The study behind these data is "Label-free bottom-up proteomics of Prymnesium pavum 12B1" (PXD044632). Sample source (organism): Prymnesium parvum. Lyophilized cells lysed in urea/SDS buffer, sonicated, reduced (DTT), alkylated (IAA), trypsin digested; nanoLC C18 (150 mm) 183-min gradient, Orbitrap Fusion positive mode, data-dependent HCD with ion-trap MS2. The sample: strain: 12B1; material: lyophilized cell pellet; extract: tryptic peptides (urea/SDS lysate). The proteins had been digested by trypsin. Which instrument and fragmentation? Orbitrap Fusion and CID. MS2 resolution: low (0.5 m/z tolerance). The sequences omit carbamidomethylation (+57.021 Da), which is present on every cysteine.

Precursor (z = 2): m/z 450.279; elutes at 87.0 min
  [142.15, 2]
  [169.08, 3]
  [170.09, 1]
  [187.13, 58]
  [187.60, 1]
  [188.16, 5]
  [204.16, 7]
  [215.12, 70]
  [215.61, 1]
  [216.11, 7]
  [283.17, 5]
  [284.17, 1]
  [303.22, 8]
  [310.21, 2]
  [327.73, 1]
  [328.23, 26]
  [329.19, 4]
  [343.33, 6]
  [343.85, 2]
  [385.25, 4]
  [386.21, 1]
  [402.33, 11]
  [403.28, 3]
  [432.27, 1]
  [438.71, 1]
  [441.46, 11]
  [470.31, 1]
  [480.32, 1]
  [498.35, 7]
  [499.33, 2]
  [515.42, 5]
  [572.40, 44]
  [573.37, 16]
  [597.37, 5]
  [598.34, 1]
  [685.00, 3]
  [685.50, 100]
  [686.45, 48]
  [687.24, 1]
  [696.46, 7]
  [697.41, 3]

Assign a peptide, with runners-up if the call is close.
DVLGLVVGK - 0.99

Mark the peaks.
187.13: a2 | 204.16: y2 | 215.12: b2 | 303.22: y3 | 328.23: b3 | 343.33: y7^2+ | 402.33: y4 | 403.28: y4 isotope | 441.46: prec-H2O^2+ | 515.42: y5 | 572.40: y6 | 573.37: y6 isotope | 597.37: b6 | 598.34: b6 isotope | 685.50: y7 | 686.45: y7 isotope | 696.46: b7 | 697.41: b7 isotope

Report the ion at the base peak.
Peak at m/z 685.50, assigned y7: the last 7 residues (LGLVVGK), charge 1+.

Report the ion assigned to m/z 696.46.
The annotation at m/z 696.46 is b7, which stands for the first 7 residues (DVLGLVV), charge 1+.

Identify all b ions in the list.
b2, b3, b6 and b7.

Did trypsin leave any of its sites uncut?
Missed sites: 0.